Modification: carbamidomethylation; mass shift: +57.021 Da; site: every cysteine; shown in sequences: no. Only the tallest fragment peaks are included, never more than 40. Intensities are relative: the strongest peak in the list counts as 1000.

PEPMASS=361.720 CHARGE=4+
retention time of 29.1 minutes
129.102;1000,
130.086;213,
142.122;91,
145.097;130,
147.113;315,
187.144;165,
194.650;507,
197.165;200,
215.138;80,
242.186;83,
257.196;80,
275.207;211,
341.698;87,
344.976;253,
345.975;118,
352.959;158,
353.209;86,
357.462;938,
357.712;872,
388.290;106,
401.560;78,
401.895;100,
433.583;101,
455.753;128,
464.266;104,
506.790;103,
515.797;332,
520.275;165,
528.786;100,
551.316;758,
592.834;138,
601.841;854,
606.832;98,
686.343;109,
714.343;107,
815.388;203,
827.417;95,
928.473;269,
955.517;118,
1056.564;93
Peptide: KLTAERVEELKK (99%)
Modifications: none
Elemental formula: C63H114N18O20
Monoisotopic mass: 1442.8457 Da
Bonds covered: 7 of 11
Source protein: Bromodomain-containing protein 8 (BRD8, Q9H0E9)
Taxon: Homo sapiens
Neutral mass: 1442.851 Da
Annotation: 129.10 = y1-H2O; 130.09 = y1-NH3; 147.11 = y1; 187.14 = int. LT-CO; 194.65 = y3 2+; 215.14 = int. LT; 242.19 = b2; 257.20 = y2-H2O; 275.21 = y2; 341.70 = b6-NH3 2+; 357.46 = prec-NH3 4+; 357.71 = prec-NH3 4+ M+1; 388.29 = y3; 401.56 = y10 3+; 401.90 = y10 3+ M+1; 455.75 = b8-NH3 2+; 464.27 = b8 2+; 506.79 = y8-H2O 2+; 515.80 = y8 2+; 520.28 = b9-NH3 2+; 528.79 = b9 2+; 551.32 = y9 2+; 592.83 = y10-H2O 2+; 601.84 = y10 2+; 1056.56 = b9

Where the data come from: Taxon: Homo sapiens. The protein sample was treated with trypsin for digestion. Fragmented using HCD.